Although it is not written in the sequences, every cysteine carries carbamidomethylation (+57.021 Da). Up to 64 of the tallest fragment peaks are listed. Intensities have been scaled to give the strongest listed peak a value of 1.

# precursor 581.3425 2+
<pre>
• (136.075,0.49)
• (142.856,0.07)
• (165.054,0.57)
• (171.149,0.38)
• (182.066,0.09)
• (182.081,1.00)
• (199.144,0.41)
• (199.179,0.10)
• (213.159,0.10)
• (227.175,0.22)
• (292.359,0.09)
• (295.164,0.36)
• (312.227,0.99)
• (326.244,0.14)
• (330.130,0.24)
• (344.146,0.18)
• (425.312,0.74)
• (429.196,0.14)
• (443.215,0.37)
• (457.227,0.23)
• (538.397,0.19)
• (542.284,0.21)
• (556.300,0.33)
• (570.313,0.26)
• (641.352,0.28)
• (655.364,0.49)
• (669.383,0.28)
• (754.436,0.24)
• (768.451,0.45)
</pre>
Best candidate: VVIIIDDVLY
Reliability: 99%
Formula: C56H92N10O16
Mass error: +1.0 ppm
Explained intensity: 68%
Bond coverage: 7 of 9
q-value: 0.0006
From protein: Bifunctional protein PyrR (pyrR, P65943)
Position in protein: 97-106
Cleavage: one end was not made by the enzyme
Residues the ladder does not order: none
What each peak is:
ion	m/z
y1	182.081
y2	295.164
b2	199.144
b3	312.227
b4	425.312
b5	538.397
b7	768.451
a2	171.149
int(II-CO)	199.179
int(VI)	213.159
int(II)	227.175
int(VII)	326.244
int(DDV)	330.130
int(IDD)	344.146
int(IDDV)	443.215
int(IIDD)	457.227
imm Y	136.075

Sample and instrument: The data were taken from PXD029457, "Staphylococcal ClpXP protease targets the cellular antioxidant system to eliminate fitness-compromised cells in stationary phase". Sample species: Staphylococcus aureus. Enzyme used for proteolysis: trypsin. Acquisition was done on Orbitrap Fusion Lumos.